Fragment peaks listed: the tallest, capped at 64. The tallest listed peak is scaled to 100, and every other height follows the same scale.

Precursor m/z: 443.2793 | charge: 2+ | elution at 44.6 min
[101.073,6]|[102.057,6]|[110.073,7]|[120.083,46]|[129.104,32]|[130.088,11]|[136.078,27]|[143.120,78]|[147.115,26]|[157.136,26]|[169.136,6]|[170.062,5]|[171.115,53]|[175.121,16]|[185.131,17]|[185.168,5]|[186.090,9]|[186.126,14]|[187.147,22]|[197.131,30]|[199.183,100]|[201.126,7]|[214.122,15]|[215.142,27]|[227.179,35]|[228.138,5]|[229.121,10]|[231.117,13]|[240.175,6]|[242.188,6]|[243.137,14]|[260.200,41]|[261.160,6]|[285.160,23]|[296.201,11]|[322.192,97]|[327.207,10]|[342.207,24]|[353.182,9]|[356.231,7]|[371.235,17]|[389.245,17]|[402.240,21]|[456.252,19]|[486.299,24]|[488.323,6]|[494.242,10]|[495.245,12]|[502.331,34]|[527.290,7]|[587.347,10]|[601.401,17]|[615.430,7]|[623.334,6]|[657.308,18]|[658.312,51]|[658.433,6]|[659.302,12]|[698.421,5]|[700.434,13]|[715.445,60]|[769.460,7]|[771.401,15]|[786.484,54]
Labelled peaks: 147.115 -> y1, 260.200 -> y2, 389.245 -> y3, 502.331 -> y4, 601.401 -> y5, 715.445 -> y6, 786.484 -> y7, 171.115 -> b2, 285.160 -> b3, 129.104 -> y1-H2O, 130.088 -> y1-NH3, 242.188 -> y2-H2O, 371.235 -> y3-H2O, 698.421 -> y6-NH3, 769.460 -> y7-NH3, 143.120 -> a2, 327.207 -> internal NVL, 342.207 -> internal VLE, 456.252 -> internal NVLE, 102.057 -> Imm-E
Putative peptide: VANVLELK (99%)
Theoretical neutral mass: 884.5331 Da | Precursor error: +12.3 ppm | Explained intensity: 40% | Backbone bonds with an ion: 7 of 7 | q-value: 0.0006 | Precursor neutral mass: 884.544 Da

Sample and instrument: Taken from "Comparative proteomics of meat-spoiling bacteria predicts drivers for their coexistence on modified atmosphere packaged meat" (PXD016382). Conditions of this sample: material: bacterial cells; medium: meat simulation medium; time: exponential growth phase. Cleavage enzyme: trypsin. The peptide ions were fragmented by HCD; the mass spectrometer was Q Exactive HF-X.